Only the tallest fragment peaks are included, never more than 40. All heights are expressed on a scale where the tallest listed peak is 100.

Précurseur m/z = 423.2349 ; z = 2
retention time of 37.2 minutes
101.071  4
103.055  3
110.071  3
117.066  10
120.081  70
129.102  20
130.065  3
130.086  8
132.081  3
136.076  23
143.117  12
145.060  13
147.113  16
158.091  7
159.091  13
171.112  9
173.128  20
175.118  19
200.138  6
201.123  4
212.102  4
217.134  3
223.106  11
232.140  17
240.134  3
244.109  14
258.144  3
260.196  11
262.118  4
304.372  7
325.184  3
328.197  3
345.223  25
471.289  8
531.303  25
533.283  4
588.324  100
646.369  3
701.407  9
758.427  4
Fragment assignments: 117.066 -> a2 | 143.117 -> int GL-CO | 145.060 -> b2 | 158.091 -> y1-NH3 | 159.091 -> Imm-W | 171.112 -> int GL | 175.118 -> y1 | 232.140 -> y2 | 240.134 -> b3-H2O | 244.109 -> int GW | 258.144 -> b3 | 328.197 -> y3-NH3 | 345.223 -> y3 | 531.303 -> y4 | 588.324 -> y5 | 701.407 -> y6 | 758.427 -> y7
First choice: SGLGWLGR (99%)
Modified residues: none; Formula: C38H60N12O10; Precursor error: -0.3 ppm; Explained intensity: 54%; Cleavages seen: 7 of 7; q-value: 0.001; Source protein: SCP domain-containing protein (PCOR1329_LOCUS79321, A0ABN9XS67); Residues: 185-192

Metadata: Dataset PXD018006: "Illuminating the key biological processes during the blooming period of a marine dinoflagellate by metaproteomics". The sample comes from Prorocentrum donghaiense. Experimental condition: material: cells (field phytoplankton); setting: coastal sea, dinoflagellate bloom area; extract: tryptic peptides, high-pH reversed-phase fraction. The proteins underwent trypsin digestion. Fragment spectra were generated by HCD and measured on Q Exactive HF.